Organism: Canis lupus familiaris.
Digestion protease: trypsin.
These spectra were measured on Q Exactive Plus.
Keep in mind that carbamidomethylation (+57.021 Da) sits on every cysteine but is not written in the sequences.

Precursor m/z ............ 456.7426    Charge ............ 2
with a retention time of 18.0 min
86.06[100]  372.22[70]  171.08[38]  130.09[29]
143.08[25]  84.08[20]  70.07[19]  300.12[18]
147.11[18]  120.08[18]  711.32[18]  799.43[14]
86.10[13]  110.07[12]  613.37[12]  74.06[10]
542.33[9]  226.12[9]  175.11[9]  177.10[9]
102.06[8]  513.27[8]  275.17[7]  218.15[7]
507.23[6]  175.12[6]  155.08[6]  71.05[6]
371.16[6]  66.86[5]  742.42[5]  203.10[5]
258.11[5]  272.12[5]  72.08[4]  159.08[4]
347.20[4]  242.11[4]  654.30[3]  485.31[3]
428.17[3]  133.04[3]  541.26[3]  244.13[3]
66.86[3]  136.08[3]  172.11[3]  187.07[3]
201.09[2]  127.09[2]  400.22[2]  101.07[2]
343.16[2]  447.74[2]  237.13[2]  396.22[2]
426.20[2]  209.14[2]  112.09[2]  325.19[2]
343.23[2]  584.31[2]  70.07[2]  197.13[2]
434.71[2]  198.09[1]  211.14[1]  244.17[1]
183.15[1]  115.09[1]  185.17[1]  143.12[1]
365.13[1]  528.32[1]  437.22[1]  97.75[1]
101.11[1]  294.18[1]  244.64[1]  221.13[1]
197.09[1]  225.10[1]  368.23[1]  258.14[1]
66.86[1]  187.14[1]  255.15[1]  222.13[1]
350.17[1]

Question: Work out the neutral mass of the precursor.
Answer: From (m/z − 1.00728) × 2 we get 911.471 Da.

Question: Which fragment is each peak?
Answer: 70.07 (Imm-P) | 74.06 (Imm-T) | 84.08 (Imm-K-NH3) | 86.10 (Imm-L/I) | 101.11 (Imm-K) | 127.09 (a2) | 130.09 (y1-NH3) | 147.11 (y1) | 155.08 (b2) | 218.15 (y2) | 226.12 (int(PGA)) | 275.17 (y3) | 325.19 (int(GIPG)) | 343.16 (a4) | 371.16 (b4) | 372.22 (y4) | 428.17 (b5) | 447.74 (precursor-H2O++) | 485.31 (y5) | 513.27 (a6) | 541.26 (b6) | 542.33 (y6)

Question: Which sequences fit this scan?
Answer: PGTDGIPGAK (confident)

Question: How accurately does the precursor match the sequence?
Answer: theoretical_mz=456.7429; error=-0.7 ppm.

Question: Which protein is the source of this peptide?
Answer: Collagen type II alpha 1 chain (COL2A1, A0A8C0PFU8), residues 410 to 419.